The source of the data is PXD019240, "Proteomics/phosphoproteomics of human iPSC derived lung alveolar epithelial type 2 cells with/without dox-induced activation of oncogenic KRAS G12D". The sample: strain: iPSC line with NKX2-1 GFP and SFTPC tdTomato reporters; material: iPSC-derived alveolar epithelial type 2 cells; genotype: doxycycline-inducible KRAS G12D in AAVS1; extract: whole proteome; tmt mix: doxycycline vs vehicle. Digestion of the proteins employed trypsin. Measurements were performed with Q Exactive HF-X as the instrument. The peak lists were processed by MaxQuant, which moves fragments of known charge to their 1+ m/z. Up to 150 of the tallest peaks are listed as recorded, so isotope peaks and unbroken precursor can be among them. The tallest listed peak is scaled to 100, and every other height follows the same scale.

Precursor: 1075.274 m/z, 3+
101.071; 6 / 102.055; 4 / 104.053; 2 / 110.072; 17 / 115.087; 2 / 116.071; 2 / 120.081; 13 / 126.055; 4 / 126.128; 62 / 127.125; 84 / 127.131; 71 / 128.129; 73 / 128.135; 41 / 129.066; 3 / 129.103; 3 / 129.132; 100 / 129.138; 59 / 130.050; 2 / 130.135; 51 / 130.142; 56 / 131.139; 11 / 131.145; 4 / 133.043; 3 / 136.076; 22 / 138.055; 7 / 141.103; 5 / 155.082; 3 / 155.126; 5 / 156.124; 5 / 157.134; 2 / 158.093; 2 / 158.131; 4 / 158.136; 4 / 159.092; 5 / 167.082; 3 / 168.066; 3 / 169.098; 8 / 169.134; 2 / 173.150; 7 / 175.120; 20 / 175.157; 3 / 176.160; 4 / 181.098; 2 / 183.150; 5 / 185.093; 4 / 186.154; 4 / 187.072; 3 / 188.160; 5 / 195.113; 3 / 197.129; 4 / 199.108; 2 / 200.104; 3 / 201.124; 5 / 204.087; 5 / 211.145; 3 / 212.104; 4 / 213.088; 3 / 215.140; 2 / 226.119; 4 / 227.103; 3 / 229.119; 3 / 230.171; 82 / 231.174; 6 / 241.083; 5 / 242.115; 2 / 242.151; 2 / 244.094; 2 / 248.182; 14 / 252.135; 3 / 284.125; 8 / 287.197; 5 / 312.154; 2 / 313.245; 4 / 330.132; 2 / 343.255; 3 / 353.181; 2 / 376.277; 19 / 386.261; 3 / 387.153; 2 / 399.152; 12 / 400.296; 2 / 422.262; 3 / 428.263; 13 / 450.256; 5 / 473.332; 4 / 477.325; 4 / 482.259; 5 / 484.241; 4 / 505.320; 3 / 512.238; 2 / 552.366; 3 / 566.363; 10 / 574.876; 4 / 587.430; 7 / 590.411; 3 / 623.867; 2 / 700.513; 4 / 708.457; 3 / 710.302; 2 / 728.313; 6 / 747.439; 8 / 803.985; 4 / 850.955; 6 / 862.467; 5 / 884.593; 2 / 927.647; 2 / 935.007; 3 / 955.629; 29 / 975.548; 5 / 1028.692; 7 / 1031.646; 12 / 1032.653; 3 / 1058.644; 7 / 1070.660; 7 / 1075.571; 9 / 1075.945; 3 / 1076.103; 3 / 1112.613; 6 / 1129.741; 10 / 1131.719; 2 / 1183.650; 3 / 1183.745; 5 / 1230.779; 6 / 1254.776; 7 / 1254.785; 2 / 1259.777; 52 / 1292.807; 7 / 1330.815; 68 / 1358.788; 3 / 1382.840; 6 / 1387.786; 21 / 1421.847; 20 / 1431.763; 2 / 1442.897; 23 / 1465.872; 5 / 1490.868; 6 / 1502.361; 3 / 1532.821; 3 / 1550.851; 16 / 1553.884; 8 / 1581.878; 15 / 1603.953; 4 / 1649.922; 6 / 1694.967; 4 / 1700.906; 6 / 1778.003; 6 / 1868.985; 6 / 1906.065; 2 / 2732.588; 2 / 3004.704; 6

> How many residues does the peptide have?
It has 22 residues.

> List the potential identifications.
(+229.16)-K(+229.16)LVQTTYEC(+57.02)LM(+15.99)QAIDAVK(+229.16)PGVR 0.99

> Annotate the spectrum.
m/z 129.13: tag reporter
m/z 127.13: tag reporter
m/z 230.17: cleaved tag
m/z 128.13: tag reporter
m/z 127.13: tag reporter
m/z 126.13: tag reporter
m/z 129.14: tag reporter
m/z 130.14: tag reporter
m/z 130.14: tag reporter
m/z 128.14: tag reporter
m/z 955.63: y7
m/z 136.08: imm. Y
m/z 1421.85: b8
m/z 175.12: y1
m/z 1581.88: b9
m/z 428.26: y4
m/z 131.14: tag reporter
m/z 1129.74: b6
m/z 1553.88: a9
m/z 587.43: b1
m/z 1028.69: b5
m/z 1070.66: y8
m/z 1254.78: y10
m/z 1292.81: b7
m/z 231.17: cleaved tag M+1
m/z 1778.00: b11-CH4SO
m/z 1382.84: y11
m/z 101.07: imm. Q
m/z 1183.75: y9
m/z 1465.87: y12-CH4SO
m/z 700.51: b2
m/z 102.06: imm. E
m/z 131.15: tag reporter
m/z 1694.97: b10
m/z 133.04: imm. C(cam)
m/z 927.65: b4
m/z 1906.07: b12-CH4SO
m/z 400.30: b3²⁺
m/z 104.05: imm. M
m/z 158.09: y1-NH3
m/z 2732.59: b18-CH4SO
m/z 884.59: y6

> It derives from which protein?
Methionine aminopeptidase 1 (METAP1, P53582), residues 247 to 268.

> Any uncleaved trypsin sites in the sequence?
The enzyme failed to cut after K1, giving a count of 1.

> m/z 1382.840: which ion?
Ion: y11. m/z: 1382.840. Corresponds to the last 11 residues (QAIDAVKPGVR), charge 1+.

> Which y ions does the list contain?
y1, y4, y6, y7, y8, y9, y10 and y11.